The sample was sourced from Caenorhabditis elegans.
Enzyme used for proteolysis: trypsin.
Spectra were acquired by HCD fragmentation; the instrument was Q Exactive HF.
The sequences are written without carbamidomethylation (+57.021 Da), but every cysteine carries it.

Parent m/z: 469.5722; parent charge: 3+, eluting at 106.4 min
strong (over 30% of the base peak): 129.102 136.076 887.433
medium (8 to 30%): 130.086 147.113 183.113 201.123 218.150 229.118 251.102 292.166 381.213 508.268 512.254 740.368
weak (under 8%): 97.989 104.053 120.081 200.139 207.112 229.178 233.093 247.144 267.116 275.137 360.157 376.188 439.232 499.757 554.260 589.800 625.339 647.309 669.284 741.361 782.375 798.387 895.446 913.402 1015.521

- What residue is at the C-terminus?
  K, lysine.

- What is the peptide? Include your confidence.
  * LDYKFDLMYAK (confidence 99%)

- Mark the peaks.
  129.102 → y1-18
136.076 → immonium Y
887.433 → y7
147.113 → y1
218.150 → y2
381.213 → y3
201.123 → a2
508.268 → y8^2
130.086 → y1-17
740.368 → y6
512.254 → y4
229.118 → b2
292.166 → internal YK
104.053 → immonium M
625.339 → y5
376.188 → internal FDL
782.375 → b6
1015.521 → y8
589.800 → y9^2
499.757 → y8-17^2
120.081 → immonium F
554.260 → internal DYKF
647.309 → y10^2
360.157 → internal DLM
200.139 → y2-18
439.232 → internal YKF

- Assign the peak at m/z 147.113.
  m/z: 147.113 | Ion: y1 | Description: the last residue (K), charge 1+